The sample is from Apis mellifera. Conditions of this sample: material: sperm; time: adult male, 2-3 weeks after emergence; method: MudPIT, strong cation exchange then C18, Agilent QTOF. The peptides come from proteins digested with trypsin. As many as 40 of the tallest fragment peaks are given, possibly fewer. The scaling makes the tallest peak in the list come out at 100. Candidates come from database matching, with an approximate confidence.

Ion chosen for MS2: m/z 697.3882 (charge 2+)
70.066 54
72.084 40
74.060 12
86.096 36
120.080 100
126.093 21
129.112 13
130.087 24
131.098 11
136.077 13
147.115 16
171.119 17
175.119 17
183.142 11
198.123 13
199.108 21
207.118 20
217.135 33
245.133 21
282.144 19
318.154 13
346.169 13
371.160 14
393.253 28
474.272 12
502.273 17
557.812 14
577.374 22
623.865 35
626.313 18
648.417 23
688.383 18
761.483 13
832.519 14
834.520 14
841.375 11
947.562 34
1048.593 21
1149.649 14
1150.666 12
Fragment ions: 147.12 y1 +K; 393.25 y3 +FV; 577.37 y5 +AL; 648.42 y6 +A; 761.48 y7 +L; 832.52 y8 +A; 947.56 y9 +D; 474.27 y9(2+); 1048.59 y10 +T; 1149.65 y11 +T; 623.87 y12(2+) +P; 245.13 b2 +FP; 346.17 b3 +T; 130.09 y1-17; 217.14 a2; 688.38 precursor-18(2+); 199.11 internal-PT; 70.07 P immonium; 72.08 V immonium; 74.06 T immonium; 86.10 L/I immonium; 120.08 F immonium; 1150.67 y11 13C
Possible identities:
1. FPTTDALAALFVK (confident)
Molecular formula: C67H104N14O18
Monoisotopic mass: 1392.7653 Da
Precursor error: -2.5 ppm
Share of listed intensity explained: 70%
Taxon: Apis mellifera
Precursor neutral mass: 1392.762 Da
Order not shown by the fragments: A9-L10, F11-V12